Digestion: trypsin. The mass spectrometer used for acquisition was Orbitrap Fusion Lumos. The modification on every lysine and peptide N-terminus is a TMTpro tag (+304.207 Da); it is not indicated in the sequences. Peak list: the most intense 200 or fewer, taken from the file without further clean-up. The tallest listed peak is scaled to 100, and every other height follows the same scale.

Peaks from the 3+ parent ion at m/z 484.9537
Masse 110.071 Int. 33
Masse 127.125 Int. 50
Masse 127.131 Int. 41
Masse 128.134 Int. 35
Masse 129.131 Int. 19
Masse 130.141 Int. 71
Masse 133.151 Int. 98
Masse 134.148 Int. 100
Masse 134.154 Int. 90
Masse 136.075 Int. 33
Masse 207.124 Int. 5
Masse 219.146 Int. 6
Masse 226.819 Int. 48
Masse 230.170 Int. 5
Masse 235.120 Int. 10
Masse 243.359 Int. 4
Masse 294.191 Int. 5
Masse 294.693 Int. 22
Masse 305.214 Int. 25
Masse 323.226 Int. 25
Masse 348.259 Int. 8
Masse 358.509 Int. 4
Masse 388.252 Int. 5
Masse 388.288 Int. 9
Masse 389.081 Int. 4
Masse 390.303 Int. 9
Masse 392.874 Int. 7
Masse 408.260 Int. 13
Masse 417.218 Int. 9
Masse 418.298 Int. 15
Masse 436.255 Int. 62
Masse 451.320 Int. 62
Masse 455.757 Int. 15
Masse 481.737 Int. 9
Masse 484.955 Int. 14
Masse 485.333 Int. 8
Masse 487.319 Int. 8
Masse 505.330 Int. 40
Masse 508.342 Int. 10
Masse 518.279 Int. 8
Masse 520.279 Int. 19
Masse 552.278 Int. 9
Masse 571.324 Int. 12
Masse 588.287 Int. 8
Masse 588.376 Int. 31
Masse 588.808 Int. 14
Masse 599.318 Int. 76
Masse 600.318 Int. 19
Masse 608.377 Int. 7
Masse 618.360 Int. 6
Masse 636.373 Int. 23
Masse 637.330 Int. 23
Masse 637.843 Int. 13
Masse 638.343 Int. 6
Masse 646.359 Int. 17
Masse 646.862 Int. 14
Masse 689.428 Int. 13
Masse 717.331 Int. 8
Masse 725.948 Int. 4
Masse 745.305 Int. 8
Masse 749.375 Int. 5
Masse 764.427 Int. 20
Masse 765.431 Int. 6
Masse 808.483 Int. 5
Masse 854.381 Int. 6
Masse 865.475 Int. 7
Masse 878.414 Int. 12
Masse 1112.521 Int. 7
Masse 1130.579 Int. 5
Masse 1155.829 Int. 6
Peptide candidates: {"LSMQTHK": "firm"}
Elemental formula: C51[13C]14H111N13[15N]4O17S; Error: -1.6 ppm; Intensity explained: 59%; Bond coverage: 6 of 6; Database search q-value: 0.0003; Neutral mass: 1451.839 Da
Annotated peaks:
reporter ion 134.15
reporter ion 133.15
reporter ion 134.15
reporter ion 130.14
y1 451.32
reporter ion 127.13
reporter ion 127.13
b2 505.33
reporter ion 128.13
immonium H 110.07
y2 588.38
whole tag 305.21
b3 636.37
y2++ 294.69
b4 764.43
reporter ion 129.13
b1 418.30
precursor+++ 484.96
y3 689.43
a1 390.30
y6++ 518.28
b2-H2O 487.32
b5 865.48
a3 608.38
b3-H2O 618.36
b4 iso1 765.43